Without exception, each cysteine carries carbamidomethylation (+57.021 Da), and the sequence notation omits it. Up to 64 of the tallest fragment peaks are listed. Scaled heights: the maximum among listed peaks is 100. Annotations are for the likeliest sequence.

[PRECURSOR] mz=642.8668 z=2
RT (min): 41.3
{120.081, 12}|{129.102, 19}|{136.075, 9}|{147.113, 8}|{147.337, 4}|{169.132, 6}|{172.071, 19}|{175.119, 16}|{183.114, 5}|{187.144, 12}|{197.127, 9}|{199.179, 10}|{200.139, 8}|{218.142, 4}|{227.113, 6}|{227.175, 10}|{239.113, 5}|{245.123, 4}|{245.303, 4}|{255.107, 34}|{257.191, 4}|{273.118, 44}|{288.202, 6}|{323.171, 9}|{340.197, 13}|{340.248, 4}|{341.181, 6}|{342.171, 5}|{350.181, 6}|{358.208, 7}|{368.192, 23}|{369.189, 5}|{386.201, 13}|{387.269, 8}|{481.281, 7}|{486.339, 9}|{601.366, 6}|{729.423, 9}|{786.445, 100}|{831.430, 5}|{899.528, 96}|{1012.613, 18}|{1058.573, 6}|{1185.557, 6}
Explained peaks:
175.119 → y1
288.202 → y2
387.269 → y3
486.339 → y4
601.366 → y5
729.423 → y6
786.445 → y7
899.528 → y8
1012.613 → y9
172.071 → b2
273.118 → b3
386.201 → b4
255.107 → b3-H2O
368.192 → b4-H2O
245.123 → a3
358.208 → a4
199.179 → internal IL-CO
227.175 → internal IL
ID: GNTILGQDVVIR
Probability: 0.99
Calculated monoisotopic mass: 1283.7197 Da | Precursor mass error: -0.5 ppm | Matched intensity: 70% | Order taken from the database: G1-N2

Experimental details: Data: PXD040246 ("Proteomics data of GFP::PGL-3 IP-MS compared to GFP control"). The sample derives from Caenorhabditis elegans. Immunoprecipitation-mass spectrometry was used to identify protein components of PGL granules in heat-stressed Caenorhabditis elegans embryos. GFP::PGL-3 was pulled down with GFP-Trap beads from extracts of embryos grown at 26 °C and compared with a GFP-only control pull-down. Conditions of this sample: material: embryos; treatment: heat stress (26 °C); extract: GFP-Trap immunoprecipitation. Proteolysis was carried out with trypsin. These are HCD spectra acquired on Orbitrap Exploris 480.